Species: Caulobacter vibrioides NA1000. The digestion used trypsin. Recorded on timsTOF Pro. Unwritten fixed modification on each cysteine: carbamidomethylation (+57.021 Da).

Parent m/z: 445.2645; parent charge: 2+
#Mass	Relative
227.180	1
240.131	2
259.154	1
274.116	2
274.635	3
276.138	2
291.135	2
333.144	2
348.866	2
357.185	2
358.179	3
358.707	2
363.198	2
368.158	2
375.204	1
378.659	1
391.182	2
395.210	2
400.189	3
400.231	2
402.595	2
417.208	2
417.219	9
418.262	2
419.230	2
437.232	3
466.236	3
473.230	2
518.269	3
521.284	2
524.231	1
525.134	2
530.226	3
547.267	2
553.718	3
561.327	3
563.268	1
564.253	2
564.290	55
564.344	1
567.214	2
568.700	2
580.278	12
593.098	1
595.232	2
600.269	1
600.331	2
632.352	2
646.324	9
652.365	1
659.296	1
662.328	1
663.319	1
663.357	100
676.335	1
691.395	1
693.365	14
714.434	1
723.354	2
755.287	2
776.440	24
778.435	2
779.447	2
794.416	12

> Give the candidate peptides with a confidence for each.
ILVFQGGR
Chance of being right: 98%
Other contenders: none

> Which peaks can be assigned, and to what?
y6 663.357; y5 564.290; y7 776.440; y4 417.219; y6-NH3 646.324; y4-NH3 400.189; y5-NH3 547.267; int VFQ 375.204

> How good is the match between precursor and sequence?
-4.1 ppm, based on a calculated m/z of 445.2663.

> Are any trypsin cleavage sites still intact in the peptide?
None.

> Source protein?
Multidrug resistance ABC transporter, ATP-binding and permease components (CCNA_03533, A0A0H3CF72), residues 562 to 569.

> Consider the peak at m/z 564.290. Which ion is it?
The ion y5 gives the peak at m/z 564.290; it corresponds to the last 5 residues (FQGGR), charge 1+.